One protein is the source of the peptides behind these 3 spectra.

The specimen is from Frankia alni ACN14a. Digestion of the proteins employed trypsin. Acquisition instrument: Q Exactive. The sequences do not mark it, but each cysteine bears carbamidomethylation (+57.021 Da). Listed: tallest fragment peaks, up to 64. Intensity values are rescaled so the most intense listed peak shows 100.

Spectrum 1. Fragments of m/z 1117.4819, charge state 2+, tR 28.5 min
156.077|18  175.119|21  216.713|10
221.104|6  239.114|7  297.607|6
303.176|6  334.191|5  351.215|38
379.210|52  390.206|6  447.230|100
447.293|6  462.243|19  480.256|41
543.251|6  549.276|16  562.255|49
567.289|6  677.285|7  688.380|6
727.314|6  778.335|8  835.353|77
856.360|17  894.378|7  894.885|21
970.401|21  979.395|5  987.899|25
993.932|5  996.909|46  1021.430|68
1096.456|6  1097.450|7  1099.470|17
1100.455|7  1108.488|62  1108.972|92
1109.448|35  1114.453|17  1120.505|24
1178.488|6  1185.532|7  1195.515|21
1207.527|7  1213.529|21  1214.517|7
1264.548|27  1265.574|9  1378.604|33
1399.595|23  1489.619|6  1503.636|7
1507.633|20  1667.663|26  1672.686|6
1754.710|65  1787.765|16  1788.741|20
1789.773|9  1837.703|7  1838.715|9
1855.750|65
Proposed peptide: AGLHTSCENGSVWGTDDGSGAR
Est. probability: 99%
Marked peaks: y1 = 175.119, internal HT-H2O = 221.104, internal HT = 239.114, y3 = 303.176, a4 = 351.215, b4 = 379.210, y4 = 390.206, y5 = 447.230, b5-H2O = 462.243, b5 = 480.256, b6-H2O = 549.276, y6 = 562.255, b6 = 567.289, y7 = 677.285, b7 = 727.314, y8 = 778.335, y9 = 835.353, b8 = 856.360, b17++ = 894.378, b9 = 970.401, y19-H2O++ = 987.899, y19++ = 996.909, y10 = 1021.430, b11-H2O = 1096.456, b11-NH3 = 1097.450, precursor-H2O++ = 1108.488, precursor-NH3++ = 1108.972, b11 = 1114.453, y11 = 1120.505, a12 = 1185.532, b12-H2O = 1195.515, y12 = 1207.527, b12 = 1213.529, y13 = 1264.548, y14 = 1378.604, b13 = 1399.595, y15-H2O = 1489.619, y15 = 1507.633, y16 = 1667.663, b16 = 1672.686, y17 = 1754.710, y18-NH3 = 1838.715, y18 = 1855.750

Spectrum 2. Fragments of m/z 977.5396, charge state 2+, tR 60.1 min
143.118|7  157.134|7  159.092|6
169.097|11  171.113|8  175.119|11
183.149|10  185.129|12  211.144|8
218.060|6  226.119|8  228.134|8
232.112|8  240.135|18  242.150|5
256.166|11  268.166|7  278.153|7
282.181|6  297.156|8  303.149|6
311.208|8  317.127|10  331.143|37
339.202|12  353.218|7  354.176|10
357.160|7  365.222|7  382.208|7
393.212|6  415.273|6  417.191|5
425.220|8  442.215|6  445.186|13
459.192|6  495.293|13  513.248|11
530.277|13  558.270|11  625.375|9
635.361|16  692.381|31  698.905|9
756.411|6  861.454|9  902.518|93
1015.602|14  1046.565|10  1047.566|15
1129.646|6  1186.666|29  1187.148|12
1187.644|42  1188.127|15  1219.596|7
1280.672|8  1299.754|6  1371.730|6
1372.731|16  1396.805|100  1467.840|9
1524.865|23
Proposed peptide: LGCVGAPLGNLPLGPLFMK
Est. probability: 99%
Marked peaks: a2 = 143.118, internal AP = 169.097, b2 = 171.113, internal PL-CO = 183.149, internal PL = 211.144, internal GC = 218.060, internal GAP = 226.119, internal NL = 228.134, internal PLG = 268.166, y2 = 278.153, internal APL = 282.181, a3 = 303.149, internal GCV = 317.127, b3 = 331.143, internal GAPL = 339.202, internal PLGN = 382.208, y3 = 425.220, internal PLGNL = 495.293, a6 = 530.277, b6 = 558.270, internal PLGPLF = 625.375, y5 = 635.361, y6 = 692.381, y13++ = 698.905, y8 = 902.518, y9 = 1015.602, y10 = 1129.646, y11 = 1186.666, y12 = 1299.754, y13 = 1396.805, y14 = 1467.840, y15 = 1524.865

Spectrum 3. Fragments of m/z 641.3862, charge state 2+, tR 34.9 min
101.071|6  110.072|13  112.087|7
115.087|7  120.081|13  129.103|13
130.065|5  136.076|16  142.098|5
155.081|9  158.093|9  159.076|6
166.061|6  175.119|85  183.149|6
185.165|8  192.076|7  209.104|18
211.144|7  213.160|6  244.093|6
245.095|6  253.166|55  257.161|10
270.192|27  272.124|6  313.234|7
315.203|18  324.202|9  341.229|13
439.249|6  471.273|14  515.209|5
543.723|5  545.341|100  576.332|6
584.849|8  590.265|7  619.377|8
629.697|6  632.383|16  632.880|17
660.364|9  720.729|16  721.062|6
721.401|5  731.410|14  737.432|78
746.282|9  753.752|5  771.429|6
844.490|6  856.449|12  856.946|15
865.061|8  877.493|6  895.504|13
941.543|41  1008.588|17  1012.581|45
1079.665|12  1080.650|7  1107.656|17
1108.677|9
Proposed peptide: IRAPLADGTLVR
Est. probability: 99%
Marked peaks: imm(R-NH3) = 112.087, y1-NH3 = 158.093, internal GT = 159.076, y1 = 175.119, internal PL-CO = 183.149, internal LV-CO = 185.165, internal PL = 211.144, internal LV = 213.160, internal ADG = 244.093, b2-NH3 = 253.166, y2-NH3 = 257.161, b2 = 270.192, a3 = 313.234, b3-NH3 = 324.202, b3 = 341.229, b9-H2O++ = 439.249, y9++ = 471.273, y5 = 545.341, y11-NH3++ = 576.332, y11++ = 584.849, precursor-H2O++ = 632.383, precursor-NH3++ = 632.880, y6 = 660.364, y7 = 731.410, b7 = 737.432, y8 = 844.490, b9-H2O = 877.493, b9 = 895.504, y9 = 941.543, b10 = 1008.588, y10 = 1012.581, a11 = 1079.665, b11 = 1107.656

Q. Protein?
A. Zn-containing alcohol dehydrogenase (FRAAL4829, Q0RGB8).

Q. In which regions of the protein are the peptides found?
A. AGLHTSCENGSVWGTDDGSGAR (97-118), IRAPLADGTLVR (127-138), LGCVGAPLGNLPLGPLFMK (267-285).

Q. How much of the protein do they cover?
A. 53 of its 346 residues (15%).